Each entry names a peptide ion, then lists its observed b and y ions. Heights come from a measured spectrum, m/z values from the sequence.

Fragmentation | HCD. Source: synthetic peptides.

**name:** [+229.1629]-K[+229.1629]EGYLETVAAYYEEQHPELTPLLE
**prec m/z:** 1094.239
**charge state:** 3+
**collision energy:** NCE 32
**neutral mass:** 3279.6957
mz, height, Ion
148.060, 0.07, y1
261.145, 0.26, y2
358.739, 0.06, b2++
468.781, 0.06, b4++
471.281, 0.40, y4
525.323, 0.11, b5++
572.329, 0.06, y5
587.428, 0.04, b1
589.845, 0.31, b6++
640.369, 0.62, b7++
689.903, 0.64, b8++
725.421, 1.00, b9++
760.940, 0.97, b10++
842.472, 0.25, b11++
911.508, 0.08, y8
924.003, 0.13, b12++
988.524, 0.10, b13++
1049.640, 0.04, b5
1053.046, 0.10, b14++
1117.075, 0.14, b15++
1178.682, 0.07, b6
1185.604, 0.18, b16++
1355.194, 0.08, b19++
1405.718, 0.10, b20++
1449.835, 0.05, b9
1597.774, 0.04, y13

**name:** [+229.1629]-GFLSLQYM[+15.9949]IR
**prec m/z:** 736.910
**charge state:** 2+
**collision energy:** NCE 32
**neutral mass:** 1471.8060
mz, height, Ion
175.119, 0.71, y1
287.192, 0.29, b1
288.203, 0.14, y2
434.260, 0.57, b2
547.344, 0.43, b3
634.376, 0.43, b4
747.460, 0.43, b5
875.519, 1.00, b6
926.476, 0.14, y7
1038.582, 0.43, b7
1039.560, 0.29, y8
1185.618, 0.14, b8
1186.629, 0.14, y9
1298.702, 0.14, b9

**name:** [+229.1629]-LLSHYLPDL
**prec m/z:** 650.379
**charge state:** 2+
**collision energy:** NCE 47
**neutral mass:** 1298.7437
mz, height, Ion
132.102, 0.01, y1
247.129, 0.08, y2
340.718, 0.08, b4++
343.254, 0.38, b1
344.182, 0.14, y3
456.338, 0.45, b2
543.370, 1.00, b3
680.429, 0.23, b4
843.493, 0.02, b5

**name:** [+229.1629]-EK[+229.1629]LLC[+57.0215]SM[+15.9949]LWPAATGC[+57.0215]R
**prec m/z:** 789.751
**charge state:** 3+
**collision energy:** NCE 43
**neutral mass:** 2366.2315
mz, height, Ion
175.119, 0.46, y1
335.150, 0.04, y2
358.739, 0.23, b2++
359.213, 0.19, b1
366.677, 0.04, y7++
392.171, 0.16, y3
415.281, 0.39, b3++
471.823, 0.45, b4++
493.219, 0.10, y4
551.838, 0.61, b5++
564.256, 0.21, y5
595.354, 0.80, b6++
635.293, 0.26, y6
668.872, 0.12, b7++
716.471, 0.14, b2
725.414, 0.04, b8++
732.346, 1.00, y7
829.555, 0.11, b3
918.425, 0.14, y8
942.639, 0.06, b4
1031.509, 0.05, y9
1102.669, 0.04, b5
1189.702, 0.04, b6

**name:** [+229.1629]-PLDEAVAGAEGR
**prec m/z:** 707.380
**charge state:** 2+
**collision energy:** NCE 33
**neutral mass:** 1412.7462
mz, height, Ion
175.119, 0.48, y1
232.140, 0.67, y2
440.307, 0.10, b2
555.334, 0.97, b3
560.279, 0.09, y6
684.377, 0.28, b4
730.384, 0.30, y8
755.414, 0.51, b5
854.482, 0.34, b6
859.427, 1.00, y9
925.519, 0.33, b7
974.454, 0.30, y10
982.541, 0.45, b8
1053.578, 0.15, b9
1182.620, 0.13, b10
1239.642, 0.14, b11

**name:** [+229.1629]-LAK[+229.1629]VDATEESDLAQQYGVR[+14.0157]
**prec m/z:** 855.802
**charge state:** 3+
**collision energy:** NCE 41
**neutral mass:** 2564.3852
mz, height, Ion
189.135, 0.37, y1
343.254, 0.28, b1
345.224, 0.07, y3
386.278, 0.15, b3++
414.291, 0.18, b2
435.812, 0.05, b4++
493.326, 1.00, b5++
508.288, 0.08, y4
528.845, 0.10, b6++
579.368, 0.11, b7++
636.346, 0.07, y5
643.890, 0.22, b8++
708.411, 0.13, b9++
751.927, 0.06, b10++
764.405, 0.07, y6
771.549, 0.03, b3
809.440, 0.60, b11++
835.442, 0.14, y7
865.982, 0.11, b12++
870.618, 0.03, b4
901.501, 0.03, b13++
948.526, 0.24, y8
985.645, 0.07, b5
1063.553, 0.05, y9
1150.585, 0.09, y10
1279.628, 0.05, y11
1408.670, 0.04, y12
1580.755, 0.10, y14

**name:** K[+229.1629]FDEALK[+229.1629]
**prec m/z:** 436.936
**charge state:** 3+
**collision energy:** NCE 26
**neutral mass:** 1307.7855
mz, height, Ion
245.184, 0.08, y2++
280.702, 0.02, y3++
310.684, 0.31, b3++
375.205, 0.12, b4++
376.276, 1.00, y1
410.724, 0.37, b5++
467.266, 0.15, b6++
476.271, 0.03, y6++
489.360, 0.75, y2
505.334, 0.05, b2
560.397, 0.26, y3
620.361, 0.12, b3
689.440, 0.09, y4
749.403, 0.06, b4
820.440, 0.10, b5

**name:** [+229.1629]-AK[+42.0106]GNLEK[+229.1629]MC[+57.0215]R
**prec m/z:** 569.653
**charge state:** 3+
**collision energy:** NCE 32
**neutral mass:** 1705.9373
mz, height, Ion
175.119, 1.00, y1
264.671, 0.08, b3++
301.207, 0.32, b1
321.692, 0.18, b4++
335.150, 0.11, y2
378.234, 0.14, b5++
412.228, 0.99, y4++
466.190, 0.14, y3
471.313, 0.28, b2
476.749, 0.12, y5++
528.334, 0.12, b3
533.291, 0.13, y6++
618.823, 0.33, y8++
621.385, 0.82, b7++
642.377, 0.53, b4
686.905, 0.35, b8++
703.876, 0.43, y9++
755.461, 0.16, b5
766.920, 0.72, b9++
884.504, 0.26, b6
1236.639, 0.08, y8

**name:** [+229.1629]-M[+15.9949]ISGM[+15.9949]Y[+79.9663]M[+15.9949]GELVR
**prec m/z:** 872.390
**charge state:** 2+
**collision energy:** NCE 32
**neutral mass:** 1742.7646
mz, height, Ion
175.119, 1.00, y1
274.187, 0.22, y2
377.206, 0.61, b1
387.271, 0.45, y3
490.290, 0.37, b2
516.314, 0.08, y4
573.336, 0.16, y5
577.322, 0.22, b3
634.343, 0.03, b4
720.371, 0.03, y6
781.379, 0.08, b5
963.401, 0.04, y7
1167.457, 0.06, y9
1254.489, 0.10, y10
1357.508, 0.04, b9
1367.573, 0.06, y11
1569.660, 0.03, b11

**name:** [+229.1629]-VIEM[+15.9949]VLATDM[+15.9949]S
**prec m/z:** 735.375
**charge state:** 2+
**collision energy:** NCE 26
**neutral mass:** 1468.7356
mz, height, Ion
253.085, 0.35, y2
368.112, 0.21, y3
442.323, 0.04, b2
469.160, 0.21, y4
540.197, 0.15, y5
571.365, 0.06, b3
653.281, 0.08, y6
718.401, 0.26, b4
817.469, 0.75, b5
930.553, 1.00, b6
1001.590, 0.95, b7
1102.638, 0.34, b8
1217.665, 0.34, b9

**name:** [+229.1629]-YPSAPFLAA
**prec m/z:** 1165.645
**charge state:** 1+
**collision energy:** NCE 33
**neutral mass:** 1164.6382
mz, height, Ion
274.176, 0.03, y3
393.234, 1.00, b1
490.286, 0.07, b2
518.297, 0.21, y5
577.318, 0.38, b3
589.334, 0.04, y6
648.355, 0.73, b4
745.408, 0.03, b5
773.419, 0.15, y8
892.477, 0.17, b6
1005.561, 0.16, b7
1076.598, 0.10, b8